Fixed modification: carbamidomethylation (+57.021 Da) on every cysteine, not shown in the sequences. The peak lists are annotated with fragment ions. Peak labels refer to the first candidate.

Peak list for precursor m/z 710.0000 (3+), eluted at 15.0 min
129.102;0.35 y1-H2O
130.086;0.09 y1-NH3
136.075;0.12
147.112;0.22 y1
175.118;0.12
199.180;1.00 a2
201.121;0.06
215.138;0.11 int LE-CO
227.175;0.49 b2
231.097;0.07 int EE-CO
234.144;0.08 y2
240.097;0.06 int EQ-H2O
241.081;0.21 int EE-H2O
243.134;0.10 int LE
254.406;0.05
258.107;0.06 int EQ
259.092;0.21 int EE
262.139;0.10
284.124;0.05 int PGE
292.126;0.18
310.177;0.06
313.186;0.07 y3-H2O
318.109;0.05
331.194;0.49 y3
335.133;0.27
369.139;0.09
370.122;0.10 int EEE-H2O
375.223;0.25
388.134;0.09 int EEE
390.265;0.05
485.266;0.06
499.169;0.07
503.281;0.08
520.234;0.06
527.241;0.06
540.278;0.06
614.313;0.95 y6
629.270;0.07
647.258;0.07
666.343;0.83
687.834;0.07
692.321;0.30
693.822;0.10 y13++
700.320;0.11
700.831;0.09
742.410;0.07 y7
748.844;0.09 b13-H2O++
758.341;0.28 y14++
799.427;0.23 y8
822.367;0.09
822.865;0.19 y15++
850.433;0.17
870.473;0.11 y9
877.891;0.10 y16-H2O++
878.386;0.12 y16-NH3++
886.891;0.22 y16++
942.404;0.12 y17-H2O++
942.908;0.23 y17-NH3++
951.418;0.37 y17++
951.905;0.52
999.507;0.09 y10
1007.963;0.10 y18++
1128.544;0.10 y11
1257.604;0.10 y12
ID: ILEQEEEEEQ(+0.98)AGKPGEPSK (confidence 99%)
Modifications: deamidation on Q10; Elemental formula: C89H142N22O38; Calculated monoisotopic mass: 2126.9855 Da; Backbone bonds with an ion: 16 of 18; Source protein: Serrate RNA effector molecule homolog (SRRT, Q9BXP5); Species: Homo sapiens; Stretches of unproven order: P14-E16

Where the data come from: Sample species: Homo sapiens. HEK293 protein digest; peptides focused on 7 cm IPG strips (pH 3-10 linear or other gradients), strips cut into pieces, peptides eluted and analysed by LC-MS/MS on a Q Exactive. Peptides were generated by digestion with trypsin. Tandem mass spectra were obtained by HCD.